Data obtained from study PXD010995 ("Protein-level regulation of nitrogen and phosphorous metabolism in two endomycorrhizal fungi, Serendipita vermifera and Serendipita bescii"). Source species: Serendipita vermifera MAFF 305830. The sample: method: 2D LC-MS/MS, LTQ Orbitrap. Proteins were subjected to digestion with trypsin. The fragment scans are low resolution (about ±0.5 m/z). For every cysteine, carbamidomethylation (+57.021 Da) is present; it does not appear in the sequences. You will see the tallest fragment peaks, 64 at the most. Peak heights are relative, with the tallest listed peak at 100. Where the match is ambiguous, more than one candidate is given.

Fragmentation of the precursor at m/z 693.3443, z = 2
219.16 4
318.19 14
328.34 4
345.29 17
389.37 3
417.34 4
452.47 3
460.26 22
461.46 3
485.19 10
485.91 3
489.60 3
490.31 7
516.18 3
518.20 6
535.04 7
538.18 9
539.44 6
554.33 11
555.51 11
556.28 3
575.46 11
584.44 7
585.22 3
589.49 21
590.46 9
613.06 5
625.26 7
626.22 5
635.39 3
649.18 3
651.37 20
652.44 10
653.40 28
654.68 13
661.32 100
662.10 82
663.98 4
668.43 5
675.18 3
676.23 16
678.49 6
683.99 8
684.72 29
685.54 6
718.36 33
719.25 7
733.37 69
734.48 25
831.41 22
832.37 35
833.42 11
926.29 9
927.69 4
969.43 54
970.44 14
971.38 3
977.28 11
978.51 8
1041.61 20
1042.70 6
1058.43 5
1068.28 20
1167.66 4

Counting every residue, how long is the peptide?
13 amino acid residues.

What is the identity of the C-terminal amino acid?
The residue is arginine (R).

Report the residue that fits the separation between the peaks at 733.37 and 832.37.
gap=99.00; residue=valine (V); residue mass=99.07

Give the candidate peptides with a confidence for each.
AM(ox)VVHVGTDDLGR, 99%

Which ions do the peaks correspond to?
345.29 y(3); 460.26 y(4); 676.23 y(6); 733.37 y(7); 832.37 y(8); 969.43 y(9); 485.19 y(9) 2+; 535.04 y(10) 2+; 1167.66 y(11); 584.44 y(11) 2+; 219.16 b(2); 318.19 b(3); 417.34 b(4); 554.33 b(5); 653.40 b(6); 926.29 b(9); 1041.61 b(10); 328.34 y(3)-NH3; 635.39 b(6)-H2O; 389.37 a(4); 575.46 y(5) or y(11)-H2O 2+; 461.46 y(4) isotope; 734.48 y(7) isotope; 833.42 y(8) isotope; 970.44 y(9) isotope; 1042.70 b(10) isotope

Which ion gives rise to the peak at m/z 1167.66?
For m/z 1167.66, the assignment is y(11): the last 11 residues (VVHVGTDDLGR), charge 1+.

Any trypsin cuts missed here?
None present.

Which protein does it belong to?
Superoxide dismutase [Cu-Zn] (M408DRAFT_15679, A0A0C3BF15), residues 125 to 137.